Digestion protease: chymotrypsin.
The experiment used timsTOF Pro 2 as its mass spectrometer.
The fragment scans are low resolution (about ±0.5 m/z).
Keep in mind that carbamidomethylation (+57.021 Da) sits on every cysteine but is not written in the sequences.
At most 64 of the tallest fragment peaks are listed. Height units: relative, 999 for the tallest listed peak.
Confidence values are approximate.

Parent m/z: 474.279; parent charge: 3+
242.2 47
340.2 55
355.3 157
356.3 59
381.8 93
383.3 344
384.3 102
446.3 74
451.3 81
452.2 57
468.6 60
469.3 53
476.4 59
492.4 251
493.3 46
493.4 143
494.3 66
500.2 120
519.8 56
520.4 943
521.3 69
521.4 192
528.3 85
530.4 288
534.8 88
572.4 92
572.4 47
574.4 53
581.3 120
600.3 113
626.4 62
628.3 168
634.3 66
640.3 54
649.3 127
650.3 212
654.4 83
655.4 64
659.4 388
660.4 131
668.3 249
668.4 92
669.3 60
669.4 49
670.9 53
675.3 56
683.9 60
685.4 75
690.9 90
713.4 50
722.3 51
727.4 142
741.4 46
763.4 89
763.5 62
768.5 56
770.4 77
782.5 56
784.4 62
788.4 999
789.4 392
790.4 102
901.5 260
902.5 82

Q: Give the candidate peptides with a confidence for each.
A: RLLHIEELREL
Certainty: near certain

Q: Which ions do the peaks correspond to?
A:
- y4, 530.4
- y5, 659.4
- y6, 788.4
- y7, 901.5
- y7²⁺, 451.3
- y8²⁺, 519.8
- b3, 383.3
- b4, 520.4
- b6²⁺, 381.8
- b7²⁺, 446.3
- b9²⁺, 581.3
- y6-H2O, 770.4
- a2, 242.2
- a3, 355.3
- a4, 492.4
- b3 iso1, 384.3
- b4 iso1, 521.3
- y5 iso1, 660.4
- y6 iso1, 789.4
- y7 iso1, 902.5